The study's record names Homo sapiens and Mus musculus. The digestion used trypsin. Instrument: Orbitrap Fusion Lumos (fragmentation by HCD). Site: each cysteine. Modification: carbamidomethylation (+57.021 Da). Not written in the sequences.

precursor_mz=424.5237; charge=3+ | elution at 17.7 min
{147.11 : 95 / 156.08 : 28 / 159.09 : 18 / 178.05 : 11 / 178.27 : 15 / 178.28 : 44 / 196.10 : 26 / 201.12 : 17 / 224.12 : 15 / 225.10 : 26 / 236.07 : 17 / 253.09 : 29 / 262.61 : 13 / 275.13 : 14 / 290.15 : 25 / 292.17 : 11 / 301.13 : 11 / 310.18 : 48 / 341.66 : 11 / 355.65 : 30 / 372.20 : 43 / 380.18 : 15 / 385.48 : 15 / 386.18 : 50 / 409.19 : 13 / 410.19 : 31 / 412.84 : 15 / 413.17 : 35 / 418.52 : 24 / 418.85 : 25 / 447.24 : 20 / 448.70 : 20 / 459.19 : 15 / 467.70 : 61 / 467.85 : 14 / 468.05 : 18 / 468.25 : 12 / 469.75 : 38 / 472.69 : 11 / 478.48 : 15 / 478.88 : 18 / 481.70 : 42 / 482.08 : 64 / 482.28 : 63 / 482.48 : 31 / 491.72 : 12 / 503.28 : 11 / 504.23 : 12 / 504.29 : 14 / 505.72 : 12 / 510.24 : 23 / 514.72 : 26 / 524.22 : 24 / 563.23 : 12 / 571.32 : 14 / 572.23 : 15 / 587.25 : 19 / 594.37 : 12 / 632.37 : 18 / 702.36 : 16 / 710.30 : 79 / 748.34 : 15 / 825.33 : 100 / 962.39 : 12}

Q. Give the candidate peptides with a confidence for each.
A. DHRDWDHYK
Confidence: almost certain

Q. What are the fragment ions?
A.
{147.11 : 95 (y1) / 156.08 : 28 (unknown) / 159.09 : 18 (imm(W)) / 178.05 : 11 (unknown) / 178.27 : 15 (unknown) / 178.28 : 44 (unknown) / 196.10 : 26 (b3-H2O²⁺) / 201.12 : 17 (unknown) / 224.12 : 15 (y3²⁺) / 225.10 : 26 (a2) / 236.07 : 17 (unknown) / 253.09 : 29 (b2) / 262.61 : 13 (b4²⁺) / 275.13 : 14 (unknown) / 290.15 : 25 (unknown) / 292.17 : 11 (y2-H2O) / 301.13 : 11 (internal-HY) / 310.18 : 48 (y2) / 341.66 : 11 (unknown) / 355.65 : 30 (b5²⁺) / 372.20 : 43 (unknown) / 380.18 : 15 (unknown) / 385.48 : 15 (unknown) / 386.18 : 50 (y8³⁺) / 409.19 : 13 (b3) / 410.19 : 31 (unknown) / 412.84 : 15 (unknown) / 413.17 : 35 (b6²⁺) / 418.52 : 24 (parent-H2O³⁺) / 418.85 : 25 (parent-NH3³⁺) / 447.24 : 20 (y3) / 448.70 : 20 (unknown) / 459.19 : 15 (unknown) / 467.70 : 61 (unknown) / 467.85 : 14 (unknown) / 468.05 : 18 (unknown) / 468.25 : 12 (unknown) / 469.75 : 38 (unknown) / 472.69 : 11 (b7-H2O²⁺) / 478.48 : 15 (unknown) / 478.88 : 18 (unknown) / 481.70 : 42 (b7²⁺) / 482.08 : 64 (unknown) / 482.28 : 63 (unknown) / 482.48 : 31 (unknown) / 491.72 : 12 (unknown) / 503.28 : 11 (unknown) / 504.23 : 12 (unknown) / 504.29 : 14 (unknown) / 505.72 : 12 (unknown) / 510.24 : 23 (y7²⁺) / 514.72 : 26 (unknown) / 524.22 : 24 (b4) / 563.23 : 12 (b8²⁺) / 571.32 : 14 (unknown) / 572.23 : 15 (unknown) / 587.25 : 19 (unknown) / 594.37 : 12 (unknown) / 632.37 : 18 (unknown) / 702.36 : 16 (unknown) / 710.30 : 79 (b5) / 748.34 : 15 (y5) / 825.33 : 100 (b6) / 962.39 : 12 (b7)}